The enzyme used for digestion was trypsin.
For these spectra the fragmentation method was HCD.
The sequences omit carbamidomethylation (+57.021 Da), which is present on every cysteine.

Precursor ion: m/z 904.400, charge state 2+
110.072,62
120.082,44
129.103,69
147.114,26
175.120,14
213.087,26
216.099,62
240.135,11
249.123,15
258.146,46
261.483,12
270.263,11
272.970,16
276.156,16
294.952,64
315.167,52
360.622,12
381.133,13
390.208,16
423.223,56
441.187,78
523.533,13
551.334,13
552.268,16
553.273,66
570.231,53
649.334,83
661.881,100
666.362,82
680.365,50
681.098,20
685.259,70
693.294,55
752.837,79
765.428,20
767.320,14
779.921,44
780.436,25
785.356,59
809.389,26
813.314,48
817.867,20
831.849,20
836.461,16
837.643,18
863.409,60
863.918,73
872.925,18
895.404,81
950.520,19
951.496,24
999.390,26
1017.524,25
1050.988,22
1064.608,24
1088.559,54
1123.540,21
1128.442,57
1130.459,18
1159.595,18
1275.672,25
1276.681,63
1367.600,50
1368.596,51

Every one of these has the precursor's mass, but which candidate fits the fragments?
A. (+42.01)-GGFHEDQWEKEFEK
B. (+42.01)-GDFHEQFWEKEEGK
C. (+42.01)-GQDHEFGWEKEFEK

(+42.01)-GGFHEDQWEKEFEK, option A.

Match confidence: 99%
Interpreted peaks: p-H2O++ (895.404), y11++ (752.837), b4+ (441.187), b6+ (685.259), y1-H2O+ (129.103), y8-H2O++ (553.273), imm(H) (110.072), b9+ (1128.442), y3+ (423.223), b11++ (693.294), b5+ (570.231), y10+ isotope (1368.596), y5+ (680.365), y10+ (1367.600), b7+ (813.314), y2-H2O+ (258.146), imm(F) (120.082), y6+ (809.389), b8+ (999.390), y1+ (147.114), y8+ (1123.540), y12-NH3++ (817.867), y2+ (276.156), y4+ (552.268)